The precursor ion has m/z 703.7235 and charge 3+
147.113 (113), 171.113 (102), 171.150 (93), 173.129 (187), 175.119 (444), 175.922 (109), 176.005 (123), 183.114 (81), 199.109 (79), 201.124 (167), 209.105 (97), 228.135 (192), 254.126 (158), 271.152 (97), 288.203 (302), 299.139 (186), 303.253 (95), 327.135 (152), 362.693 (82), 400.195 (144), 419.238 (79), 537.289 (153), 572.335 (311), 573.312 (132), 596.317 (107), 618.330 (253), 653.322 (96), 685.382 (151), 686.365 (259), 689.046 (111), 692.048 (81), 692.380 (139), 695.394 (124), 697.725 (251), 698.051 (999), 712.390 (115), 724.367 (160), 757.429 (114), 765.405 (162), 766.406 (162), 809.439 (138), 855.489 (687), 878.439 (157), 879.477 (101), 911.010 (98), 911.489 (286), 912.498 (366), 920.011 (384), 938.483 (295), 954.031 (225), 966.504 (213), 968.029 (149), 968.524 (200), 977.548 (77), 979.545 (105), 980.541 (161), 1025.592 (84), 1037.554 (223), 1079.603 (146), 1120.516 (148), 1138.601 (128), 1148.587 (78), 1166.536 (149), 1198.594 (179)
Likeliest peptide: NREPVQLETLSIRGNNIR, confident, 99%
PTMs: none
Chemical formula: C88H153N31O29
Error: +1.7 ppm
Bond coverage: 9 of 17
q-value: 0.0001
Protein: Small nuclear ribonucleoprotein Sm D1 (SNRPD1, P62314)
Position in protein: 49-66
Neutral mass: 2108.149 Da
Fragment assignments: 173.129 [internal-LS-CO], 175.119 [y1+], 183.114 [internal-LS-H2O], 201.124 [internal-LS], 228.135 [internal-VQ], 254.126 [b2-NH3+], 271.152 [b2+], 288.203 [y2+], 362.693 [b6++], 400.195 [b3+], 419.238 [b7++], 572.335 [y10++], 573.312 [y5+], 596.317 [b5+], 697.725 [p-H2O+++], 698.051 [p-NH3+++], 712.390 [y6-NH3+], 757.429 [y13++], 855.489 [y15++], 911.010 [y16-H2O++], 911.489 [b16++], 912.498 [y8-NH3+], 920.011 [y16++], 966.504 [b8+], 968.029 [b17++], 968.524 [b17++ 13C], 1025.592 [y9-NH3+]

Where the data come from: The sample was sourced from Homo sapiens. Experimental condition: strain: U2OS; material: cells (histone gel bands from total extract). Protease: trypsin. Fragment spectra were generated by HCD and measured on Q Exactive HF.